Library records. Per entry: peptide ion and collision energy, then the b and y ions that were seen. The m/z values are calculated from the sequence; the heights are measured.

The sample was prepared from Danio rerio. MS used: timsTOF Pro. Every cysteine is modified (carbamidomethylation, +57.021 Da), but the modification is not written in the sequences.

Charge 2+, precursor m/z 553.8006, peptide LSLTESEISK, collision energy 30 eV
234.145 58 y_2
314.207 29 b_3
347.229 30 y_3
476.271 15 y_4
544.298 29 b_5
563.304 64 y_5
631.330 40 b_6
692.346 67 y_6
793.394 100 y_7
906.478 71 y_8
993.510 12 y_9

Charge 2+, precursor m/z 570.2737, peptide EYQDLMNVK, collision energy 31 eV
246.181 11 y_2
293.113 49 b_2
360.224 41 y_3
421.172 95 b_3
491.265 89 y_4
536.199 22 b_4
604.349 100 y_5
649.283 34 b_5
719.376 84 y_6
847.434 71 y_7
1010.498 20 y_8

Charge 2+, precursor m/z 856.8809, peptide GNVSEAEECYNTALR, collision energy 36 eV
271.140 36 b_3
288.203 36 y_2
358.172 71 b_4
359.240 50 y_3
460.288 74 y_4
487.215 16 b_5
558.252 56 b_6
574.331 77 y_5
687.294 74 b_7
737.394 71 y_6
897.425 56 y_7
976.368 16 b_9
1026.467 100 y_8
1155.510 26 y_9
1226.547 41 y_10
1355.590 14 y_11
1442.622 27 y_12

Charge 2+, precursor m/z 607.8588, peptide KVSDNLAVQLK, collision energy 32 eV
260.197 23 y_2
315.203 14 b_3
388.255 93 y_3
430.230 36 b_4
487.324 49 y_4
544.273 26 b_5
558.361 100 y_5
657.357 80 b_6
671.445 44 y_6
728.394 70 b_7
785.488 56 y_7
827.462 9 b_8
900.515 22 y_8
955.521 25 b_9
987.547 78 y_9
1068.605 36 b_10
1086.615 46 y_10

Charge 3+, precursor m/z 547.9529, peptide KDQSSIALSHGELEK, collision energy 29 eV
230.114 59 b_4^2
244.129 48 b_2
273.630 100 b_5^2
276.155 11 y_2
288.155 52 y_5^2
330.172 64 b_6^2
356.685 60 y_6^2
372.188 71 b_3
389.239 68 y_3
400.201 68 y_7^2
456.743 34 y_8^2
459.220 60 b_4
465.748 52 b_9^2
492.261 61 y_9^2
518.282 62 y_4
546.252 96 b_5
548.803 52 y_10^2
562.788 64 b_11^2
575.304 78 y_5
592.320 66 y_11^2
627.310 74 b_12^2
635.836 12 y_12^2
659.336 67 b_6
683.852 45 b_13^2
699.865 54 y_13^2
712.362 64 y_6
730.373 59 b_7
748.373 49 b_14^2
757.378 53 y_14^2
799.394 73 y_7
843.457 22 b_8
912.479 47 y_8
930.489 26 b_9
983.516 51 y_9
1096.600 13 y_10
1124.569 28 b_11
1270.664 13 y_12

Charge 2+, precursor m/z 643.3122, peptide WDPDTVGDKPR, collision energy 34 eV
272.172 10 y_2
302.114 49 b_2
399.166 15 b_3
400.267 100 y_3
515.294 14 y_4
572.315 81 y_5
615.241 17 b_5
671.383 25 y_6
714.309 13 b_6
771.331 4 b_7
772.431 46 y_7
886.358 14 b_8
887.458 36 y_8
984.511 42 y_9
1099.538 12 y_10